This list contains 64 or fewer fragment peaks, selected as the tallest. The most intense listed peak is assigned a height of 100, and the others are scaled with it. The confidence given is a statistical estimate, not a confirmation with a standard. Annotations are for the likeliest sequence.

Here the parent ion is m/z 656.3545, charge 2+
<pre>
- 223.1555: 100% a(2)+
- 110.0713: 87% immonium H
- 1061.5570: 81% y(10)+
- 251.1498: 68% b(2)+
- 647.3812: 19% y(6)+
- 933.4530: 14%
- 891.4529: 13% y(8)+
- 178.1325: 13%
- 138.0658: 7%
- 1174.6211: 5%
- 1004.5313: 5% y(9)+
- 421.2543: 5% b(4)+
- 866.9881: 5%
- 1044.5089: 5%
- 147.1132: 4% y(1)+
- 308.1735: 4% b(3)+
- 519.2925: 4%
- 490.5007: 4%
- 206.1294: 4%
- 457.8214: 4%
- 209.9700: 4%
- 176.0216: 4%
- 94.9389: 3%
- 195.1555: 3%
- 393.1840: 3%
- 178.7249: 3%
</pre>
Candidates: {"HIGIEDSGISRK": "99%"}
Modified residues: none
Chemical formula: C55H94N18O19
Theoretical neutral mass: 1310.6943 Da
Intensity explained: 82%
Bonds covered: 5 of 11
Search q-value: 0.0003
Measured neutral mass: 1310.694 Da

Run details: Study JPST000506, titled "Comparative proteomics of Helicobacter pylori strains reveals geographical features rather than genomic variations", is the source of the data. Experimental condition: organism: Helicobacter pylori. Proteolytic enzyme: trypsin.